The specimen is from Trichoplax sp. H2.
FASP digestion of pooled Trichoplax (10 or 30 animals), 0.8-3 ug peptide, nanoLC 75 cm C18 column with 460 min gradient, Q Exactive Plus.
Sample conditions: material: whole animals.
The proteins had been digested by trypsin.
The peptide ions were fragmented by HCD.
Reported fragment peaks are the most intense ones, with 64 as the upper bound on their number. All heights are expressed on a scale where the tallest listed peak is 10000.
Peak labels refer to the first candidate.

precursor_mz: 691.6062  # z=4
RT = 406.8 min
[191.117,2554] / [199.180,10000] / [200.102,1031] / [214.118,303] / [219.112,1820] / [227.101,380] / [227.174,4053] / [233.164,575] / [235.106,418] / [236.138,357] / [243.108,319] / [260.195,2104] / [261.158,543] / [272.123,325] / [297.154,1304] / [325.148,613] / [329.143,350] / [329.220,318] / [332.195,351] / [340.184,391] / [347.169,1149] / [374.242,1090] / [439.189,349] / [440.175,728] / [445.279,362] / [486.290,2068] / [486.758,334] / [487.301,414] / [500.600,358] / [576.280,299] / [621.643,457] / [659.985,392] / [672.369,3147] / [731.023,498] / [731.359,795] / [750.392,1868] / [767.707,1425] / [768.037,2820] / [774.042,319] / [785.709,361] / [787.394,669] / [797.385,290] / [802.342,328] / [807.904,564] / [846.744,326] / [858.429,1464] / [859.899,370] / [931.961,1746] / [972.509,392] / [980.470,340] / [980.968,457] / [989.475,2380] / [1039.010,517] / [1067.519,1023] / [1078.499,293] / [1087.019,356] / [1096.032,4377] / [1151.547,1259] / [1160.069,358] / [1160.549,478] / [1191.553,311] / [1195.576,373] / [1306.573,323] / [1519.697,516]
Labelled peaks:
y2 +LK 260.195
y4 +PE 486.290
y5 +W 672.369
y6 +D 787.394
y8 +GK 972.509
y8(2+) 486.758
y12(2+) 750.392
y12(3+) 500.600
y13(2+) +D 807.904
y14(2+) +T 858.429
y15(2+) +F 931.961
y15(3+) 621.643
y16(2+) +D 989.475
y16(3+) 659.985
y17(2+) +V 1039.010
y18(2+) +G 1067.519
y19(2+) +G 1096.032
y19(3+) 731.023
y20(2+) +Q 1160.069
y21(2+) +A 1195.576
y21(3+) 797.385
b2 +LI 227.174
b3 +F 374.242
b4 +A 445.279
y16-H2O(2+) 980.470
y16-NH3(2+) 980.968
y19-H2O(2+) 1087.019
y20-NH3(2+) 1151.547
a2 199.180
internal FA-CO 191.117
internal AQ 200.102
internal GGV 214.118
internal FA 219.112
internal PE 227.101
internal IF-CO 233.164
internal QGG 243.108
internal IF 261.158
internal GVD 272.123
internal GGVD 329.143
internal IFA 332.195
internal PEL 340.184
internal FAQ 347.169
y19(3+) isotope 731.359
Peptide candidates:
1. LIFAQGGVDFTDERIEGKDWPELK (99%)
Modifications: none
Theoretical neutral mass: 2762.3915 Da
Explained intensity: 81%
Bonds covered: 16 of 23
Neutral mass: 2762.396 Da
Residues the ladder does not order: E13-E16, G17-K18, P21-E22, L23-K24